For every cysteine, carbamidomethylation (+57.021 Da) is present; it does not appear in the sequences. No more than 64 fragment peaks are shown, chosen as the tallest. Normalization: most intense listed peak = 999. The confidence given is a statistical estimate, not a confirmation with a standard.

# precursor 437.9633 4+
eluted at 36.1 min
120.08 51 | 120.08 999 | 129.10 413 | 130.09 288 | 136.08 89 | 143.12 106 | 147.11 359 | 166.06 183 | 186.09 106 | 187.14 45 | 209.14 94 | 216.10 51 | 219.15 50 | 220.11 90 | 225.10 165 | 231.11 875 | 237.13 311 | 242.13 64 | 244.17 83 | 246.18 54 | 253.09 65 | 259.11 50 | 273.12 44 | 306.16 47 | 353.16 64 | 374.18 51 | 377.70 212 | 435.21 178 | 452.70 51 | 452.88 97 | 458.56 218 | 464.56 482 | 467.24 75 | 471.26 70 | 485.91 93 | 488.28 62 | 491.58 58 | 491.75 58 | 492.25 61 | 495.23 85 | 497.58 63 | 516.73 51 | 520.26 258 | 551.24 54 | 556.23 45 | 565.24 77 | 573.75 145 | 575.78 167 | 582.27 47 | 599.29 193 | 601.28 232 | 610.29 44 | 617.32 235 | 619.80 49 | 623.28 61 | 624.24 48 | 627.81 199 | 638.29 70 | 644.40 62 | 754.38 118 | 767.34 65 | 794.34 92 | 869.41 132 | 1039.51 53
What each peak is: [(147.11, "y1 +K"), (246.18, "y2 +V"), (488.28, "y4 +QN"), (617.32, "y5 +E"), (754.38, "y6 +H"), (377.70, "y6++"), (869.41, "y7 +D"), (435.21, "y7++"), (491.75, "y8++ +L"), (1039.51, "y9 +G"), (520.26, "y9++"), (627.81, "y11++ +SQ"), (464.56, "y12+++ +H"), (497.58, "y13+++ +V"), (259.11, "b2 +(-18.01)-EF"), (495.23, "b4 +VH"), (582.27, "b5 +S"), (767.34, "b7 +QG"), (129.10, "y1-H2O"), (130.09, "y1-NH3"), (471.26, "y4-NH3"), (575.78, "y10-NH3++"), (231.11, "a2"), (467.24, "a4"), (209.14, "internal VH-CO"), (216.10, "internal SQ"), (225.10, "internal HS"), (237.13, "internal VH"), (253.09, "internal DH"), (273.12, "internal SQG"), (353.16, "internal HSQ"), (120.08, "Imm-F")]
What it could be:
1. (-18.01)-EFVHSQGLDHEQNVK | 70%
Observed mass: 1747.824 Da

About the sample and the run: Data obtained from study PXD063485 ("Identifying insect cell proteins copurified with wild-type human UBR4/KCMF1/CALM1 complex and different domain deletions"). Taxon: Trichoplusia ni. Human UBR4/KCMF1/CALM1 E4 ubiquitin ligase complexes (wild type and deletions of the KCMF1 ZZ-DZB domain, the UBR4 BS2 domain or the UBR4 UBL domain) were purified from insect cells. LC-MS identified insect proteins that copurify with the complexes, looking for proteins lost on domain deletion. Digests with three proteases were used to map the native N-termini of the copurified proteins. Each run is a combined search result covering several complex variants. Sample details: strain: High Five cells; material: purified recombinant human UBR4/KCMF1/CALM1 complex with copurified insect proteins; extract: HisTrap affinity and size-exclusion purification. Peptides were produced with trypsin as the protease. How were the spectra acquired? On Orbitrap Exploris 480, using HCD.